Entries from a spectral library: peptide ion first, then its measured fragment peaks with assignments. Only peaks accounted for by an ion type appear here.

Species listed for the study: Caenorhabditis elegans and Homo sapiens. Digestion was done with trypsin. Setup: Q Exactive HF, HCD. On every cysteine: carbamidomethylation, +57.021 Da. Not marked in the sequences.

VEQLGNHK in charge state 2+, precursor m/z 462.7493
[72.081, 100](V immonium) [84.045, 12](E-H2O immonium) [84.081, 16](K-NH3 immonium) [86.097, 15](L/I immonium)
[101.071, 36](Q immonium) [102.055, 17](E immonium) [110.072, 29](H immonium) [129.103, 25](y1-H2O)
[130.087, 13](y1-NH3) [147.113, 27](y1) [201.124, 88](a2) [229.119, 38](b2)
[240.098, 11](int EQ-H2O) [252.109, 3](int NH) [258.109, 8](int EQ) [266.161, 12](y2-H2O)
[284.172, 22](y2) [284.660, 3](y5++) [309.130, 5](int GNH) [340.181, 25](y6-NH3++)
[357.179, 11](b3) [371.191, 2](int EQL) [381.188, 3](y3-NH3) [398.215, 9](y3)
[404.209, 19](y7-H2O++) [413.215, 6](y7++) [422.215, 3](int LGNH) [437.225, 4](y4-H2O)
[438.208, 8](y4-NH3) [455.237, 30](y4) [568.320, 23](y5) [679.354, 20](y6-NH3)
[696.383, 10](y6) [807.405, 5](y7-H2O) [808.395, 2](y7-NH3) [825.420, 14](y7)
P(correct): 99%

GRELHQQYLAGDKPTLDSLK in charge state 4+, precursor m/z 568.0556
[260.198, 7](y2) [297.162, 7](b5++) [343.169, 9](b3) [347.231, 19](y3)
[361.191, 36](b6++) [387.221, 24](y7++) [416.710, 8](b7-NH3++) [425.220, 100](b7++)
[427.220, 15](int PTLD) [428.262, 11](a4) [442.269, 9](y8-H2O++) [456.258, 19](b4)
[462.256, 10](y4) [498.246, 14](b8-NH3++) [506.752, 60](b8++) [563.298, 19](b9++)
[565.324, 12](a5) [572.809, 11](y11++) [575.343, 10](y5) [593.316, 47](b5)
[629.361, 6](y12++) [676.387, 20](y6) [684.840, 15](b12++) [721.372, 17](b6)
[755.433, 7](y7-H2O) [773.438, 54](y7) [849.429, 10](b7) [1144.634, 7](y11)
P(correct): 99%

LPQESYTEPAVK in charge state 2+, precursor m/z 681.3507
[101.072, 42](Q immonium) [102.055, 24](E immonium) [129.102, 72](y1-H2O) [130.087, 53](y1-NH3)
[136.076, 63](Y immonium) [147.113, 100](y1) [183.150, 38](a2) [211.144, 19](b2)
[246.181, 27](y2) [268.166, 10](int PAV) [300.192, 10](y3-NH3) [355.161, 28](int PQE)
[414.272, 55](y4) [543.310, 12](y5) [567.275, 10](y10-H2O++) [616.302, 12](y11-NH3++)
[624.811, 63](y11++) [644.362, 16](y6) [807.419, 10](y7) [1005.480, 10](y9-H2O)
[1023.497, 33](y9) [1151.556, 18](y10)
P(correct): 99%

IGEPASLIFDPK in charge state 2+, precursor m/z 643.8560
[102.056, 52](E immonium) [120.081, 80](F immonium) [129.102, 41](y1-H2O) [130.087, 32](y1-NH3)
[143.118, 14](a2) [147.113, 51](y1) [171.113, 49](b2) [226.155, 13](y2-H2O)
[238.119, 8](int PAS-H2O) [244.166, 100](y2) [256.129, 11](int PAS) [272.164, 8](a3)
[300.157, 11](b3) [482.296, 9](int PASLI) [494.280, 9](y9++) [506.261, 11](y4)
[619.346, 11](y5) [732.429, 6](y6) [819.461, 10](y7) [890.492, 8](y8)
[987.550, 21](y9) [1173.614, 8](y11)
P(correct): 99%

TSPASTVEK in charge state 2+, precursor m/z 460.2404
[70.066, 65](P immonium) [72.081, 73](V immonium) [74.061, 17](a1) [84.045, 14](E-H2O immonium)
[84.081, 11](K-NH3 immonium) [102.055, 8](E immonium) [129.102, 100](y1-H2O) [130.086, 19](y1-NH3)
[147.113, 36](y1) [161.093, 37](a2) [171.076, 31](b2-H2O) [189.087, 58](b2)
[258.144, 13](a3) [276.155, 17](y2) [286.141, 11](b3) [329.181, 9](a4)
[357.176, 15](b4) [375.230, 15](y3) [731.399, 14](y7)
P(correct): 98%

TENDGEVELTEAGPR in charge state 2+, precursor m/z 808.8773
[175.120, 22](y1) [203.103, 63](a2) [213.086, 9](b2-H2O) [226.119, 14](int AGP)
[230.077, 23](int ND) [231.098, 57](b2) [255.144, 10](y2-NH3) [272.170, 13](y2)
[287.098, 15](int NDG) [302.097, 15](int DGE) [329.192, 25](y3) [400.230, 25](y4)
[529.270, 21](y5) [630.327, 42](y6) [743.409, 60](y7) [854.437, 10](y8-H2O)
[872.445, 100](y8) [971.521, 96](y9) [1100.557, 13](y10) [1139.573, 13](y11-H2O)
[1157.585, 64](y11) [1272.601, 36](y12) [1386.627, 28](y13)
P(correct): 99%